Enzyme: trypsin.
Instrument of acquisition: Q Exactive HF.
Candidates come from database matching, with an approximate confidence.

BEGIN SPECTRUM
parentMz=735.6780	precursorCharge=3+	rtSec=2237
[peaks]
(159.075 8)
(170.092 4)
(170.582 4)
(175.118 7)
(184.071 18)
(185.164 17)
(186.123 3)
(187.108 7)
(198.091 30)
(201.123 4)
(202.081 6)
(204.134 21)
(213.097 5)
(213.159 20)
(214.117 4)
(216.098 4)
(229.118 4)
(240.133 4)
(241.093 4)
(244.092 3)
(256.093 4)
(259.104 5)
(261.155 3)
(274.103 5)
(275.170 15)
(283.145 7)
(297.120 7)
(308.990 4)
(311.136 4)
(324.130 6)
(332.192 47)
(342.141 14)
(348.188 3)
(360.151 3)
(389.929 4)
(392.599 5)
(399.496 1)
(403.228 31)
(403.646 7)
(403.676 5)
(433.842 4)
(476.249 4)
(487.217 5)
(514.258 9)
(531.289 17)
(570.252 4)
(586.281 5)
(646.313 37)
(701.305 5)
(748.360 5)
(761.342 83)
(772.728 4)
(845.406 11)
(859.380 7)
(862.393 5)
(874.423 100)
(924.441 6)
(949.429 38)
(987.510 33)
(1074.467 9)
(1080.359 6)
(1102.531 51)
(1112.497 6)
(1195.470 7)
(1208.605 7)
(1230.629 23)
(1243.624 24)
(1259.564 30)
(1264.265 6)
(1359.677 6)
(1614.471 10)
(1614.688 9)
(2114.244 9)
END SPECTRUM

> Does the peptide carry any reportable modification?
No, none.

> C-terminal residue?
K, lysine.

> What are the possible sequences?
GSGGTGTDVNEKDILDDQAGAGK (very strong)

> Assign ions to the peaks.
{"y2": 204.134, "y3": 275.170, "y4": 332.192, "y5": 403.228, "y6": 531.289, "y7": 646.313, "y8": 761.342, "y9": 874.423, "y10": 987.510, "y11": 1102.531, "y12": 1230.629, "y13": 1359.677, "b3": 202.081, "b4": 259.104, "b5": 360.151, "y2-H2O": 186.123, "y2-NH3": 187.108, "y6-NH3": 514.258, "b3-H2O": 184.071, "b4-H2O": 241.093, "b5-H2O": 342.141, "int GT": 159.075, "int DI-CO": 201.123, "int VN": 214.117, "int GGT": 216.098, "int DI": 229.118, "int NE": 244.092, "int GTD-H2O": 256.093, "int GTD": 274.103, "int NEKD": 487.217}

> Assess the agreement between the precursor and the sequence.
Computed m/z 735.6804, giving -3.2 ppm error.

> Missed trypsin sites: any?
1, after K12.

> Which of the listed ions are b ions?
b3, b4 and b5.

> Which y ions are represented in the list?
y2, y3, y4, y5, y6, y7, y8, y9, y10, y11, y12 and y13.